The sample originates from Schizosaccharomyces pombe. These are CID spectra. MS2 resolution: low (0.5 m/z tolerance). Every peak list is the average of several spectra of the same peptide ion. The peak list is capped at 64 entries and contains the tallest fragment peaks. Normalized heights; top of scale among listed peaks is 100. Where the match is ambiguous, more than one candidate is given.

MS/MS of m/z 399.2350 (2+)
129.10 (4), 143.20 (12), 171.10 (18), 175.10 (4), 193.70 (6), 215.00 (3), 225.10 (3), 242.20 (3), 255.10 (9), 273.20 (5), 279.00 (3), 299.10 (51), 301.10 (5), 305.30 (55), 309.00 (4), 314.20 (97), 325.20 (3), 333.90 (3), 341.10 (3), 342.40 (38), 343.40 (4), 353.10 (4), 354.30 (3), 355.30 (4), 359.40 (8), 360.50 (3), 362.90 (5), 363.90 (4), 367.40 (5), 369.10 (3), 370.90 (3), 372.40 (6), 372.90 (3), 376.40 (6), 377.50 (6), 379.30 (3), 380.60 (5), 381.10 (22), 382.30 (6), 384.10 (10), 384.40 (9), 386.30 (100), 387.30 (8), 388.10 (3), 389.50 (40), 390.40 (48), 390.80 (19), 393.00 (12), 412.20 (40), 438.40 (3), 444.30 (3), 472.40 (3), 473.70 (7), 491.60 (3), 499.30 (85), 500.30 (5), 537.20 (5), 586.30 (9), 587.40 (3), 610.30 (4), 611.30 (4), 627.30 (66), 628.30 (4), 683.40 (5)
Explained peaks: 175.10 [y1 +R], 386.30 [y3 +PN], 499.30 [y4 +L], 627.30 [y5 +Q], 314.20 [y5++], 171.10 [b2 +GI], 299.10 [b3 +Q], 412.20 [b4 +L], 610.30 [y5-NH3], 143.20 [a2], 390.40 [precursor-H2O++], 387.30 [y3 isotope], 500.30 [y4 isotope], 628.30 [y5 isotope]
Top candidate: GIQLPNR (secure)
Modifications: none
Chemical formula: C34H60N12O10
Explained intensity: 58%
From protein: 2-isopropylmalate synthase (leu3, O59736)
Protein positions: 28-34
Organism: Schizosaccharomyces pombe